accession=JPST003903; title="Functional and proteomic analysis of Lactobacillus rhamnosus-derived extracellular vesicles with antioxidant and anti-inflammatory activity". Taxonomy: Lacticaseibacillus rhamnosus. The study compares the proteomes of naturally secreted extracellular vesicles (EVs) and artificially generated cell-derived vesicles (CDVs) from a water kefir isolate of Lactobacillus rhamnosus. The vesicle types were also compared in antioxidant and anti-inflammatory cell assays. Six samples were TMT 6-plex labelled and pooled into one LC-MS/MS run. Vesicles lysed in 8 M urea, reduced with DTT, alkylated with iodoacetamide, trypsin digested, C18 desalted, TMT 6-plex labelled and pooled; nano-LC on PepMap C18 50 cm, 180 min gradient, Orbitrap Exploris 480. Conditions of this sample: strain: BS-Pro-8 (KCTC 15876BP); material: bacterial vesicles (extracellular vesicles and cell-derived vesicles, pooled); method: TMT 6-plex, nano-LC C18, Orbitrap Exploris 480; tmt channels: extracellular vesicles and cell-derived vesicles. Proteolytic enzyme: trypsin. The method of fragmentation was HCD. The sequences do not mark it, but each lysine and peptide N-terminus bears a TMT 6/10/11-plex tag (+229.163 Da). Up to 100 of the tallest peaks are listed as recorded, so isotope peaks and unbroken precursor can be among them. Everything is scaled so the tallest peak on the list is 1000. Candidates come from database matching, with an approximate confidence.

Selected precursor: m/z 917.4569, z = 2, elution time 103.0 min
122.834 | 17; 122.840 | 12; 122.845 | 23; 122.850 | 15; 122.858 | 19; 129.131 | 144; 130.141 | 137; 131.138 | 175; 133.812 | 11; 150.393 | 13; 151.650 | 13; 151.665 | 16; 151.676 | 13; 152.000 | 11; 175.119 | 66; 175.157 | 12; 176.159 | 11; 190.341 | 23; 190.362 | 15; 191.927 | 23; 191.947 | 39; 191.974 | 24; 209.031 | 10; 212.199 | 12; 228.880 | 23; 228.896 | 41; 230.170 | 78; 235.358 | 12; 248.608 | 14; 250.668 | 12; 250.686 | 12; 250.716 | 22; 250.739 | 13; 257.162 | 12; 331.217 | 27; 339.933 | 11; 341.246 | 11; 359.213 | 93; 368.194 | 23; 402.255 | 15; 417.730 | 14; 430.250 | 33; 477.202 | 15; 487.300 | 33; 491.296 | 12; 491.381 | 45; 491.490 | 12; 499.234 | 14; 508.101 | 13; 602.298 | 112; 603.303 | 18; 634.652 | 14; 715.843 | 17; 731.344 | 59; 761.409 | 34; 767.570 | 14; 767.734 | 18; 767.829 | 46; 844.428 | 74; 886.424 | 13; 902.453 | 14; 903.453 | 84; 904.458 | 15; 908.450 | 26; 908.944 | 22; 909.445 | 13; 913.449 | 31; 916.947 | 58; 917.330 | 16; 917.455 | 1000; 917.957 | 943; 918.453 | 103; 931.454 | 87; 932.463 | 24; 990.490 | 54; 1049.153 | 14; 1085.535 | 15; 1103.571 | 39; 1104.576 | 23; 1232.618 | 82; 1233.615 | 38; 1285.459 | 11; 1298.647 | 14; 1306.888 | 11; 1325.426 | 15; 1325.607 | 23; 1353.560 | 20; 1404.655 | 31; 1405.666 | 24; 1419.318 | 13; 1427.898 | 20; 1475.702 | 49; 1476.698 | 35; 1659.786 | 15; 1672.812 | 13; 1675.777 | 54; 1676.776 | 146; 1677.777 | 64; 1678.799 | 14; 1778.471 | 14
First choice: EAGDELSPGVNMMVR (confidence 99%)
Intensity explained: 75%
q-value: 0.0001
Protein match: DNA-directed RNA polymerase subunit beta (rpoB, A0AAQ2MYH5)
Precursor neutral mass: 1832.899 Da
Marked peaks:
mz,ion
129.131,tag reporter
130.141,tag reporter
131.138,tag reporter
175.119,y1
230.170,whole tag
257.162,y2-NH3
331.217,a1
359.213,b1
368.194,internal PGVN
402.255,a2
430.250,b2
499.234,internal PGVNM
602.298,b4
603.303,b4+i
731.344,b5
844.428,b6
886.424,y8-NH3
903.453,y8
904.458,y8+i
908.450,precursor-H2O^2
908.944,precursor-H2O^2+i
909.445,precursor-H2O^2+2i
913.449,b7-H2O
917.455,precursor^2
917.957,precursor^2+i
918.453,precursor^2+2i
931.454,b7
932.463,b7+i
990.490,y9
1085.535,b9
1103.571,y10
1104.576,y10+i
1232.618,y11
1233.615,y11+i
1298.647,b11
1404.655,y13
1405.666,y13+i
1475.702,y14
1476.698,y14+i
1659.786,b14